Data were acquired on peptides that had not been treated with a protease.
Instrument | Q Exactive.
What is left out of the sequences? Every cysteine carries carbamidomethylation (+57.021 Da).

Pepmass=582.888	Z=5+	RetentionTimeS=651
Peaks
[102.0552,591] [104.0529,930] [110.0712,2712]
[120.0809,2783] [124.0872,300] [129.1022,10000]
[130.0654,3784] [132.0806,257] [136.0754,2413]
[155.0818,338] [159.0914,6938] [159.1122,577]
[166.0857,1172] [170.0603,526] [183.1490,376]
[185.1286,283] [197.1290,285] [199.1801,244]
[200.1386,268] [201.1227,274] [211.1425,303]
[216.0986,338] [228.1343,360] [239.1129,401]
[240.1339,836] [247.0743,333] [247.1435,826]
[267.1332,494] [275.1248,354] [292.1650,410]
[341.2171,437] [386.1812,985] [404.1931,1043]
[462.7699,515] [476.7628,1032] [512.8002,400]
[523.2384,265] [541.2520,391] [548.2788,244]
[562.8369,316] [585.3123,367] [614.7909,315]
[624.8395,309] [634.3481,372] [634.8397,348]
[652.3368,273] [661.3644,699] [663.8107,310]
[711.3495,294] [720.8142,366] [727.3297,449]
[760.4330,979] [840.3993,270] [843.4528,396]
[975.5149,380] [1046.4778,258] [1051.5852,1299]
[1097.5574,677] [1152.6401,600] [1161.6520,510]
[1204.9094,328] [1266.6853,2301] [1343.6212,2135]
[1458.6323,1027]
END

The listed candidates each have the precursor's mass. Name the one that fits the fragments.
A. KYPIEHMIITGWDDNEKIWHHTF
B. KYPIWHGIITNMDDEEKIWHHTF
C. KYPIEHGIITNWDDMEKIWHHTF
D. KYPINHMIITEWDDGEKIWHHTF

Candidate C, KYPIEHGIITNWDDMEKIWHHTF. b and y ions matched: 9 for A, 8 for B, 14 for C and 8 for D.

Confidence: 99%
Annotation: E immonium at 102.0552, M immonium at 104.0529, H immonium at 110.0712, F immonium at 120.0809, Y immonium at 136.0754, W immonium at 159.0914, y(1) at 166.0857, int(PI-CO) at 183.1490, int(PI) at 211.1425, int(TN) at 216.0986, int(HT) at 239.1129, int(DM) at 247.0743, y(2) at 267.1332, int(HH) at 275.1248, b(2) at 292.1650, y(3)-H2O at 386.1812, y(3) at 404.1931, y(4)-H2O at 523.2384, y(4) at 541.2520, y(9) 2+ at 614.7909, b(11)-H2O 2+ at 624.8395, y(10)-NH3 2+ at 663.8107, y(11)-H2O 2+ at 720.8142, y(5) at 727.3297, y(6) at 840.3993, b(9) at 1051.5852, y(8) at 1097.5574, b(10) at 1152.6401, b(11) at 1266.6853, y(10) at 1343.6212, y(11) at 1458.6323